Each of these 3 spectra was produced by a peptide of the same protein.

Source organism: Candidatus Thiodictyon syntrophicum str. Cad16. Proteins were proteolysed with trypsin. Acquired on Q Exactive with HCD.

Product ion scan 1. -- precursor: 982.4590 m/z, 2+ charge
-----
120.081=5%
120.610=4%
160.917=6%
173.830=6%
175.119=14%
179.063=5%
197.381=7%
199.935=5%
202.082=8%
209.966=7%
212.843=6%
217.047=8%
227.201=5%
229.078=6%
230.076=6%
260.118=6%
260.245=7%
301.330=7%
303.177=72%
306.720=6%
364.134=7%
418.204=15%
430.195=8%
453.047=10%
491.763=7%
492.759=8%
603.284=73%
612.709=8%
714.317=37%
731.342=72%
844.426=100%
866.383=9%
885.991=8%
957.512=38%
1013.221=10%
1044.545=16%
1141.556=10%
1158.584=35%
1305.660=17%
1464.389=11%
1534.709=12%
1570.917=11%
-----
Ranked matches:
1. ISNDNDFNSLIQGQDQR (confidence 0.99)
Fragment matches:
- y7, 844.43
- y5, 603.28
- y2, 303.18
- y6, 731.34
- y8, 957.51
- y6-NH3, 714.32
- y10, 1158.58
- y11, 1305.66
- y9, 1044.55
- y3, 418.20
- y1, 175.12
- y13, 1534.71
- y10-NH3, 1141.56
- b4, 430.20
- int(SN), 202.08
- int(ND), 230.08
- imm. F, 120.08

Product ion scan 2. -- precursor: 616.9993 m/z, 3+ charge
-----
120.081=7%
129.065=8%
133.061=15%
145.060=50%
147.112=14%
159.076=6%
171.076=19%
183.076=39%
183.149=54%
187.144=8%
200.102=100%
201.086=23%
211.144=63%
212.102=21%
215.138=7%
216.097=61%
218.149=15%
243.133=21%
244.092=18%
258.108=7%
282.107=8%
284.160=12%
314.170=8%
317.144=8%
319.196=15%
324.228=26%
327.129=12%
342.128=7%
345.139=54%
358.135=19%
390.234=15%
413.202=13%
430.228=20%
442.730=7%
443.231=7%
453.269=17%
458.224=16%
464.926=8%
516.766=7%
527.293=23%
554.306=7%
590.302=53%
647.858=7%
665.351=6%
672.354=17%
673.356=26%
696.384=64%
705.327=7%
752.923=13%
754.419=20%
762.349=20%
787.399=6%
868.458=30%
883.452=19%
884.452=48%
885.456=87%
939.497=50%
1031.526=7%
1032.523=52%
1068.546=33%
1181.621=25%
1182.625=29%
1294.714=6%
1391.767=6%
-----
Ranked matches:
1. SGAELPLLEANGGIHATAK (confidence 0.99)
Fragment matches:
- y14++, 696.38
- b3, 216.10
- b4, 345.14
- b2, 145.06
- y10, 939.50
- y11, 1068.55
- y9, 868.46
- y12 isotope, 1182.63
- int(LPL), 324.23
- y12, 1181.62
- y5, 527.29
- y8, 754.42
- a5, 430.23
- int(ELPL), 453.27
- b5, 458.22
- y4, 390.23
- y3, 319.20
- y2, 218.15
- y1, 147.11
- y15++, 752.92
- b4-H2O, 327.13
- a4, 317.14
- int(AEL), 314.17
- y13++, 647.86
- int(GAE), 258.11
- y13, 1294.71
- y14, 1391.77

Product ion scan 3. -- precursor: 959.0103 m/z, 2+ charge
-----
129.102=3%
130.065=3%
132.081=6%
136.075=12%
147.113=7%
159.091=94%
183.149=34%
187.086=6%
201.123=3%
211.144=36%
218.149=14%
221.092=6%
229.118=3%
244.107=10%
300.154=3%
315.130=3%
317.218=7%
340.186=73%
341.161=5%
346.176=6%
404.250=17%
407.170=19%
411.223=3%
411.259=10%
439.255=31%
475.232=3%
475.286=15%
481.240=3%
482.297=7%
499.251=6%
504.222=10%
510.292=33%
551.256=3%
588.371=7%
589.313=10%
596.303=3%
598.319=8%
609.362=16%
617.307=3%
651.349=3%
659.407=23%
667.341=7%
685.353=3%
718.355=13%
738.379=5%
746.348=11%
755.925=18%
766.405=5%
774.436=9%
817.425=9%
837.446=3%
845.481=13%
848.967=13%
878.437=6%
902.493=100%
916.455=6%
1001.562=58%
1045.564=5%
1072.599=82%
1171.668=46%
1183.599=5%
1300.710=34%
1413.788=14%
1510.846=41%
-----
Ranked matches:
1. YGWPLEVAVGADALASVAK (confidence 0.99)
Fragment matches:
- y10, 902.49
- imm. W, 159.09
- y12, 1072.60
- int(PLE), 340.19
- y11, 1001.56
- y13, 1171.67
- y16, 1510.85
- int(PL), 211.14
- y14, 1300.71
- int(PL-CO), 183.15
- int(PLEVA), 510.29
- int(PLEV), 439.26
- y7, 659.41
- b3, 407.17
- y16++, 755.93
- y4, 404.25
- int(PLEVAV), 609.36
- y5, 475.29
- y15, 1413.79
- y2, 218.15
- a6, 718.36
- y17++, 848.97
- imm. Y, 136.08
- b6, 746.35
- b4, 504.22
- a5, 589.31
- int(GW), 244.11
- y8, 774.44
- y6, 588.37
- y3, 317.22
- y1, 147.11
- b2, 221.09
- b8, 916.46
- int(GWP), 341.16
- int(GADA), 315.13
- int(EVA), 300.15
- int(EV), 229.12
- y2-NH3, 201.12
- y1-H2O, 129.10
- b5, 617.31

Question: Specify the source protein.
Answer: Alkaline phosphatase (THSYN_12285, A0A2K8U7W5).

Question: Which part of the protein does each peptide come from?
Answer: SGAELPLLEANGGIHATAK (78-96), ISNDNDFNSLIQGQDQR (118-134), YGWPLEVAVGADALASVAK (259-277).

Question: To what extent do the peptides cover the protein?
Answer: Coverage: 55 of 641 residues, 9%.